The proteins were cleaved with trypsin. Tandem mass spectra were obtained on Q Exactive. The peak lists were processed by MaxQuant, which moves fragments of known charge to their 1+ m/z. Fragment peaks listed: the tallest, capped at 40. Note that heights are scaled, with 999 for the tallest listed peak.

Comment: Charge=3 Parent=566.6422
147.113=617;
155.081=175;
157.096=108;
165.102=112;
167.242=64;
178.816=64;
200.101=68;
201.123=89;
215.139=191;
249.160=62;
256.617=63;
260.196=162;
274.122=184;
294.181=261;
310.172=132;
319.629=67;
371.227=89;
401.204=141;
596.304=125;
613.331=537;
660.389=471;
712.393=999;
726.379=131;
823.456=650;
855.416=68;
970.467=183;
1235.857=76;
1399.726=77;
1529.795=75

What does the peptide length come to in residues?
Residue count: 15.

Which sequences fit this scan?
KLEAGNVYYSALEIK [99%]

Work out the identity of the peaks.
mz,ion
147.113,y1
260.196,y2
660.389,y6
823.456,y7
371.227,b3
613.331,b6
712.393,b7
596.304,b6-NH3
401.204,internal-SALE

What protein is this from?
Disorganized muscle protein 1 (dim-1, Q18066), residues 478 to 492.

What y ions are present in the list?
y1, y2, y6 and y7.